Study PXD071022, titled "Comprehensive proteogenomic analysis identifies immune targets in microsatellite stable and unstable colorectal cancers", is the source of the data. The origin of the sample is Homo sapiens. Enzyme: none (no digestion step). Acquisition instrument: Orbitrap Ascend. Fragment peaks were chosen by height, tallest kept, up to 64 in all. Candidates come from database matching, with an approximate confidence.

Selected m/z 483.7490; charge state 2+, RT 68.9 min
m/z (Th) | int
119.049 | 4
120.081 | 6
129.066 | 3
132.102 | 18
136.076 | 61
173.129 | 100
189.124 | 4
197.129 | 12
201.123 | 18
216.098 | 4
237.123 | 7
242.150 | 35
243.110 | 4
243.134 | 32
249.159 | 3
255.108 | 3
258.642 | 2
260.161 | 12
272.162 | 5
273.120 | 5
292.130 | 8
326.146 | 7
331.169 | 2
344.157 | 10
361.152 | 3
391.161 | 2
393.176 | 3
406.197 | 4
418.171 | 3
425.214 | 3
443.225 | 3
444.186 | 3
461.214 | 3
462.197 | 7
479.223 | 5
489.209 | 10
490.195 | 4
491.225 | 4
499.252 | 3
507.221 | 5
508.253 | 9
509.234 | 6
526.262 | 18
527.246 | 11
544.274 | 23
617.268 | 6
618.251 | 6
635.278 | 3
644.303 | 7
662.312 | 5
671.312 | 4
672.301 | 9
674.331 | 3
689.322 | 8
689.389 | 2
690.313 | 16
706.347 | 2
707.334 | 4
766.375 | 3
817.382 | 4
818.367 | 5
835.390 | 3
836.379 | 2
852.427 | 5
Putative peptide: SLAGNTYQL (confident, 99%)
Mods: none
Precursor error: +1.7 ppm
Cleavages seen: 6 of 8
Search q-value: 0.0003
Protein match: Apolipoprotein L1 (APOL1, O14791)
Protein positions: 267-275
Protein's organism: Homo sapiens
Measured neutral mass: 965.483 Da
Peak assignments:
| m/z | ion |
|---|---|
| 129.066 | AG internal |
| 132.102 | y1 |
| 136.076 | imm Y |
| 173.129 | a2 |
| 201.123 | b2 |
| 216.098 | NT internal |
| 242.150 | y2-H2O |
| 243.110 | AGN internal |
| 243.134 | y2-NH3 |
| 255.108 | GNT-H2O internal |
| 260.161 | y2 |
| 272.162 | b3 |
| 273.120 | GNT internal |
| 292.130 | YQ internal |
| 344.157 | AGNT internal |
| 393.176 | TYQ internal |
| 406.197 | y3-NH3 |
| 425.214 | b5-H2O |
| 443.225 | b5 |
| 507.221 | NTYQ internal |
| 526.262 | b6-H2O |
| 527.246 | b6-NH3 |
| 544.274 | b6 |
| 689.322 | b7-H2O |
| 690.313 | b7-NH3 |
| 707.334 | b7 |
| 766.375 | y7 |
| 817.382 | b8-H2O |
| 818.367 | b8-NH3 |
| 835.390 | b8 |